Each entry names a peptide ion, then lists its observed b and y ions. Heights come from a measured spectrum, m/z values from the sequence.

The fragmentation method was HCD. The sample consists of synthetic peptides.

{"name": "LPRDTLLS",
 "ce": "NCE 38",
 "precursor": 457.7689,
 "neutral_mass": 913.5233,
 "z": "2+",
 "mz": [106.050,211.144,219.134,241.640,292.164,367.245,482.272,548.293,583.320,696.404,704.394,801.446,809.488],
 "h": [300,30,160,20,30,70,150,30,929,999,20,80,60],
 "label": ["y1","b2","y2","b4^2","b5^2","b3","b4","y5","b5","b6","y6","y7","b7"]}

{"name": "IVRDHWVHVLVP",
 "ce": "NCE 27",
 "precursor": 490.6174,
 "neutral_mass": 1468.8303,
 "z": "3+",
 "mz": [116.071,213.160,215.139,332.213,404.217,453.751,484.288,522.280,571.815,621.347,628.357,677.891,807.426,906.494],
 "h": [799,20,80,10,10,10,20,739,999,30,849,300,10,80],
 "label": ["y1","b2","y2","y6^2","b6^2","b7^2","b4","b8^2","b9^2","b5","b10^2","b11^2","b6","b7"]}

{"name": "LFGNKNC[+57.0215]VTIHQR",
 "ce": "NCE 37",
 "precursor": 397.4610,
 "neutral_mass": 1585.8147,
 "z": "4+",
 "mz": [175.119,220.622,261.160,277.164,303.178,327.688,377.222,440.236,457.237,553.320,578.306,654.368,753.437,913.467,1027.510],
 "h": [739,370,40,40,639,30,30,999,30,519,70,989,210,180,130],
 "label": ["y1","y3^2","b2","y4^2","y2","y5^2","y6^2","y3","y7^2","y4","y9^2","y5","y6","y7","y8"]}

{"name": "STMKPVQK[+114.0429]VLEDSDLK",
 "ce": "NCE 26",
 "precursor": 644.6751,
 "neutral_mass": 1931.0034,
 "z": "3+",
 "mz": [147.113,189.087,260.197,320.127,448.222,462.256,507.774,557.308,577.283,580.812,613.850,644.344,706.325,735.885,742.901,772.402,806.949,819.409,836.914,872.469,918.478,1014.540,1160.616],
 "h": [120,260,500,30,80,150,110,120,210,80,70,150,470,30,130,190,40,999,60,70,350,70,50],
 "label": ["y1","b2","y2","b3","b4","y4","b8^2","b9^2","y5","y9^2","b10^2","b6","y6","b12^2","y12^2","b7","y13^2","y7","b14^2","y14^2","y8","b8","y9"]}

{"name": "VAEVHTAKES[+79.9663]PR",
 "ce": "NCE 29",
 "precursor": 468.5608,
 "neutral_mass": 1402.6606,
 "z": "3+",
 "mz": [171.113,175.119,272.172,300.155,434.700,503.229,552.763,617.285,652.803,767.345,868.392],
 "h": [400,70,909,90,70,350,160,440,999,140,240],
 "label": ["b2","y1","y2","b3","y7^2","y8^2","y9^2","y10^2","y11^2","y6","y7"]}

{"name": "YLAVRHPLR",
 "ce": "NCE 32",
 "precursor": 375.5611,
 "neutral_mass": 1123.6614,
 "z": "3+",
 "mz": [175.119,193.132,261.661,277.155,288.203,339.712,385.256,389.246,424.764,481.306,522.315,603.361],
 "h": [430,70,50,40,60,30,220,80,999,639,130,20],
 "label": ["y1","y3^2","y4^2","b2","y2","y5^2","y3","y6^2","y7^2","y8^2","y4","b5"]}

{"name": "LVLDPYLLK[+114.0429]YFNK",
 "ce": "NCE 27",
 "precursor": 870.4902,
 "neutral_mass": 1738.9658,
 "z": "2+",
 "mz": [213.160,261.156,326.244,408.224,441.271,571.287,650.358,707.872,764.414,813.425,926.509,1039.594,1202.657,1299.710,1414.737,1527.821],
 "h": [589,120,120,120,320,190,709,190,260,290,220,200,100,999,330,170],
 "label": ["b2","y2","b3","y3","b4","y4","y9^2","y10^2","y11^2","y5","y6","y7","y8","y9","y10","y11"]}

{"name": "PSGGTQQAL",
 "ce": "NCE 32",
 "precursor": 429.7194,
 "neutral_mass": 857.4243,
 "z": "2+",
 "mz": [132.102,185.092,203.139,299.135,400.183,528.241,656.300,727.337],
 "h": [999,110,430,170,440,480,210,130],
 "label": ["y1","b2","y2","b4","b5","b6","b7","b8"]}